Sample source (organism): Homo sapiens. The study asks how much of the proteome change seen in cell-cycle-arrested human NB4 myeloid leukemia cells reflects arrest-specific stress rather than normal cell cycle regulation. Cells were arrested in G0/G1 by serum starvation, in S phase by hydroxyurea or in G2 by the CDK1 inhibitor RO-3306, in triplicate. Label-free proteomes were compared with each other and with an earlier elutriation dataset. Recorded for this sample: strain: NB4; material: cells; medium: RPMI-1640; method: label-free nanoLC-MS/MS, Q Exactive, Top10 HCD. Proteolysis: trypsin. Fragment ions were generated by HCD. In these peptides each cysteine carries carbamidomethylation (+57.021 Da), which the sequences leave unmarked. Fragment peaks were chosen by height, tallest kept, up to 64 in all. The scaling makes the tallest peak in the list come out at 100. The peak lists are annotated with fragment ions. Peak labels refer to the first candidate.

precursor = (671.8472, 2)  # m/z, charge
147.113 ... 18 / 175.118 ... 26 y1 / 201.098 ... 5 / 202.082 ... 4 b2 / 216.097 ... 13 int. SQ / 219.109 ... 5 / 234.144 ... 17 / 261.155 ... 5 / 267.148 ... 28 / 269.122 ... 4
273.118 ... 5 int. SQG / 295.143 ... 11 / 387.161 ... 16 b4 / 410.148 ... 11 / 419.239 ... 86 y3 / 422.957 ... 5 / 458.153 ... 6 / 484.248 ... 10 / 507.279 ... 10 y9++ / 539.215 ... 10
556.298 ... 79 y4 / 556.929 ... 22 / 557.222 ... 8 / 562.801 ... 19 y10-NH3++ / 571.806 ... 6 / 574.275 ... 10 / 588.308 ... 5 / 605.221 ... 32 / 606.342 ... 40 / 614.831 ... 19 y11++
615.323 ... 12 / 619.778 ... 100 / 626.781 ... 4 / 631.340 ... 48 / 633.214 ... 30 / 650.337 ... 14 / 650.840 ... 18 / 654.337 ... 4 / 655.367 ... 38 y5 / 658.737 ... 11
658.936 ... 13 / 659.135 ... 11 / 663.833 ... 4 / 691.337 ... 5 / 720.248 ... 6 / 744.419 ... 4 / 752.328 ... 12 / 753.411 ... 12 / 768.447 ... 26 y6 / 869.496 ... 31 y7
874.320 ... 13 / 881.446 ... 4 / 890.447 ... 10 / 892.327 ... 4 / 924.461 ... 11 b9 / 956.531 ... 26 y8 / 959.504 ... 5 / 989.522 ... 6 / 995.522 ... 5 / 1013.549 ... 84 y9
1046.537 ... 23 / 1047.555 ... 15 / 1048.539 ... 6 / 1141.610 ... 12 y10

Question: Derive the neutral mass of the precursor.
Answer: 1341.680 Da, which is the difference m/z − 1.00728 multiplied by 2.

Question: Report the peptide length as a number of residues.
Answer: Its length is 12 residues.

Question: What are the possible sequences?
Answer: [Carbamyl]-ASQGSTLVHPFR
Assignment confidence: 99%

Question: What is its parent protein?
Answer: Nucleolar protein 14 (NOP14, P78316), residues 628 to 639.

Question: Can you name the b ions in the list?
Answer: b2, b4 and b9.

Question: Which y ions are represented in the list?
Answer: y1, y3, y4, y5, y6, y7, y8, y9, y10 and y11.

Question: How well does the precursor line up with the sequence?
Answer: m/z calculated: 671.8468. Resulting error: +0.7 ppm.